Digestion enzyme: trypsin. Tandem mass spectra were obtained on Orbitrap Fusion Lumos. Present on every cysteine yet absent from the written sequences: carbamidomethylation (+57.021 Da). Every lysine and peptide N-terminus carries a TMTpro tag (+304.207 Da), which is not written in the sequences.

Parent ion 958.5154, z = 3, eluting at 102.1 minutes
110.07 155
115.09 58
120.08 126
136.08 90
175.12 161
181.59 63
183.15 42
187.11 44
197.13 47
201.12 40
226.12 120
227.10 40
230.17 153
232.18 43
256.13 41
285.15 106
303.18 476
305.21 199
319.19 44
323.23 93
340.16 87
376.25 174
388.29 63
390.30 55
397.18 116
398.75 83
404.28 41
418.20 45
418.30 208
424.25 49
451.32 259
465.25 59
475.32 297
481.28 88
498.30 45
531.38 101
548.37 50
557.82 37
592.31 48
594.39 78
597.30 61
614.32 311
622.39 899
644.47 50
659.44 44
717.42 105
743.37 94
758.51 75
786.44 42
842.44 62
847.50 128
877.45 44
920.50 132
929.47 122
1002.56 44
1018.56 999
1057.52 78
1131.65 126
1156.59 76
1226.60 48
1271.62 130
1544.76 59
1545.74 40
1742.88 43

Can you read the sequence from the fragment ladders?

The precursor appears at m/z 958.5154 with charge 3+; its neutral mass is 2872.524 Da.

The y ladder begins at 19.018 (water plus a proton) and is read from the C-terminus:
y1 175.12: +156.10 = R
y2 303.18: +128.06 = Q
y3 418.20: +115.02 = D
y5 614.32: +196.12 = a gap (could be P + V, in either order)
y6 743.37: +129.05 = E
y7 842.44: +99.07 = V
y8 929.47: +87.03 = S
y9 1057.52: +128.05 = Q
y10 1156.59: +99.07 = V
y11 1271.62: +115.03 = D
y? 1544.76: +273.14 = a stretch that the mass alone does not identify
y? 1742.88: +198.12 = a gap (could be P + T, or V + V, in either order)
What is left from the last y ion to MH+: 1130.65 = a stretch that the mass alone does not identify

b ladder as read from the N-terminus, with a proton (1.007) as the base:
b1 376.25: +375.24 = A with the terminal +304.21
b2 475.32: +99.07 = V
b3 622.39: +147.07 = F
b5 847.50: +225.11 = a gap (could be P + Q, in either order)
b7 1018.56: +171.06 = a gap (could be G + N, in either order)
b8 1131.65: +113.09 = L/I

These singly charged ions give only part of the sequence: AVF<225.11><171.06>L<198.12><273.14>DVQSVE<196.12>DQR. L stands for leucine or isoleucine, which have the same mass.

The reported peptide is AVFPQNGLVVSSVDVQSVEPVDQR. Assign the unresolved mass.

PQ accounts for the 225.11 gap (calc. 225.111).
NG accounts for the 171.06 gap (calc. 171.064).
VV accounts for the 198.12 gap (calc. 198.137).
SSV accounts for the 273.14 gap (calc. 273.132).
PV accounts for the 196.12 gap (calc. 196.121).
Total: 2872.526 Da calculated, 2872.524 Da from the precursor.

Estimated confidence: firm, 99%
Peak assignments:
175.12 y1
303.18 y2
418.20 y3
614.32 y5
743.37 y6
842.44 y7
929.47 y8
1057.52 y9
1156.59 y10
1271.62 y11
1544.76 y14
1742.88 y16
376.25 b1
475.32 b2
622.39 b3
847.50 b5
1018.56 b7
1131.65 b8
597.30 y5-NH3
594.39 a3
187.11 int. VS
197.13 int. PV
226.12 int. PQ
227.10 int. EP
340.16 int. PQN
397.18 int. PQNG
120.08 Imm-F
305.21 intact tag